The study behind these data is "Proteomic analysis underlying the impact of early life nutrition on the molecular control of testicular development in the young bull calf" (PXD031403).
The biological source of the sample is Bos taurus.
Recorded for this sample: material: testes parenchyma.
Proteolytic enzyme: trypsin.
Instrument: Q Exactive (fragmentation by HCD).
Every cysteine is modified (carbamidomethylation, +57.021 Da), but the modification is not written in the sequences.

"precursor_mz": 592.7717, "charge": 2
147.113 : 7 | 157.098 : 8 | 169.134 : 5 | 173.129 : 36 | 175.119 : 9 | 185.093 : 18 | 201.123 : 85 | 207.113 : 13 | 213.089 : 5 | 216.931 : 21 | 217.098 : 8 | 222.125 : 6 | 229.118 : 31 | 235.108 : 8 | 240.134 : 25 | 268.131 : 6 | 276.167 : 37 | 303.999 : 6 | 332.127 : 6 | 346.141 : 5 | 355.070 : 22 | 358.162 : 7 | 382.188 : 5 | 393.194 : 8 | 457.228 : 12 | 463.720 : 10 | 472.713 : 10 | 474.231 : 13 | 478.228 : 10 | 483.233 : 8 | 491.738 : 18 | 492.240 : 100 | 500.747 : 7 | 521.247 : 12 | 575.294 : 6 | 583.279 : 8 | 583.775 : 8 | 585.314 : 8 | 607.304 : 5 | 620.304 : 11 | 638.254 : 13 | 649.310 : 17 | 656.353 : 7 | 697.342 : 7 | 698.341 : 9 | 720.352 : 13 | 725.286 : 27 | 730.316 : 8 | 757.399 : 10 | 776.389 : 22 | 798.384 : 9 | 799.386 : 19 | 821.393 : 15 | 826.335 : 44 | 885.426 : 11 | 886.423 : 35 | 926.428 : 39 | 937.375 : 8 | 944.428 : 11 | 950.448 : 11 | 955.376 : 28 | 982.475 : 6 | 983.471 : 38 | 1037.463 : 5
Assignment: FSETAQQAM[Oxidation]R
Confidence: good
Molecular formula: C48H77N15O18S
Mass error: -0.3 ppm
Share of listed intensity explained: 15%
Bonds covered: 8 of 9
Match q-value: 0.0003
From protein: Lysosomal alpha-glucosidase (GAA, Q9MYM4)
Residues: 674-683
Protein's organism: Bos taurus
Precursor neutral mass: 1183.529 Da
Residues the ladder does not order: A8-M9
Fragment ions: 175.119 -> y1, 393.194 -> y3, 521.247 -> y4, 649.310 -> y5, 720.352 -> y6, 821.393 -> y7, 950.448 -> y8, 1037.463 -> y9, 235.108 -> b2, 585.314 -> y5-CH4SO, 656.353 -> y6-CH4SO, 757.399 -> y7-CH4SO, 217.098 -> b2-H2O, 346.141 -> b3-H2O, 207.113 -> a2, 583.775 -> p-H2O++
Probable co-eluting peptide: DLETSCSDTR (2+), giving 229.118 -> b2, 276.167 -> y2, 358.162 -> b3, 478.228 -> y4, 638.254 -> y5, 725.286 -> y6, 826.335 -> y7, 955.376 -> y8